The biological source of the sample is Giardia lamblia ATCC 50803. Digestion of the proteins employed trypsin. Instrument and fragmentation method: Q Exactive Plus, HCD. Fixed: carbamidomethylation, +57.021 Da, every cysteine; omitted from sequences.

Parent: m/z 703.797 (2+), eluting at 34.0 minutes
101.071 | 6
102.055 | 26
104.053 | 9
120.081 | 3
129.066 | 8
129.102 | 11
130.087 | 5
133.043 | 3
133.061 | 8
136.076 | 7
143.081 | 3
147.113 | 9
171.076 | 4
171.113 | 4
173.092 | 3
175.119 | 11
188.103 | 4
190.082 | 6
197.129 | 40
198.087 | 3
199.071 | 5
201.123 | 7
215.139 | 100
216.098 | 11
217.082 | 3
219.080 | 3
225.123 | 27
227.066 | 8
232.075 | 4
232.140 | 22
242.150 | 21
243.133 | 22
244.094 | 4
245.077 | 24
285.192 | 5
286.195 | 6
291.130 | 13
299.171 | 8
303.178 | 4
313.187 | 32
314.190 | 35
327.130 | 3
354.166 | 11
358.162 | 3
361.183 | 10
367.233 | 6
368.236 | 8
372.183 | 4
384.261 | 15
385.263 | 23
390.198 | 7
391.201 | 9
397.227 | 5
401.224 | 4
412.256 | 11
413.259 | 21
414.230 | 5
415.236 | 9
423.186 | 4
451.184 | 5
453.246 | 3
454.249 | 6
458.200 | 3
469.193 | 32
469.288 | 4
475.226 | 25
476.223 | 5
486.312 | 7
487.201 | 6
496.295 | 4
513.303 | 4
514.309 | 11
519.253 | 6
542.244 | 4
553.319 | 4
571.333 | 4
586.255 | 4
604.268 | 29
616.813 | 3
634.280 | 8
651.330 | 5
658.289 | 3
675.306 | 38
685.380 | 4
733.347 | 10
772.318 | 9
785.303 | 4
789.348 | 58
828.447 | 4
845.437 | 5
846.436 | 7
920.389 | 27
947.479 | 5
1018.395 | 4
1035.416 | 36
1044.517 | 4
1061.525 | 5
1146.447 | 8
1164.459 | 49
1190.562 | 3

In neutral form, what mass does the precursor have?
Computed: 1405.579 Da. Method: (m/z − 1.00728) × 2.

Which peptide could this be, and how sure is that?
EIEDMNAENEGR (prob. 0.99)

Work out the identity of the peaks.
102.06 a(1), 104.05 M immonium, 175.12 y(1), 215.14 a(2), 217.08 int ED-28, 225.12 b(2)-18, 227.07 int ED-18, 232.14 y(2), 243.13 b(2), 244.09 int EN, 245.08 int ED, 354.17 b(3)-18, 358.16 int IED, 361.18 y(3), 458.20 y(4)-17, 469.19 b(4)-18, 475.23 y(4), 487.20 b(4), 586.26 y(5)-18, 604.27 y(5), 675.31 y(6), 772.32 y(7)-17, 789.35 y(7), 920.39 y(8), 1018.40 y(9)-17, 1035.42 y(9), 1146.45 y(10)-18, 1164.46 y(10)
Further peaks fit a co-eluting peptide: NTENTLVDTENR/2 at m/z 703.33, with 216.10 b(2), 519.25 y(4), 634.28 y(5), 733.35 y(6), 846.44 y(7), 947.48 y(8), 1061.53 y(9), 1190.56 y(10)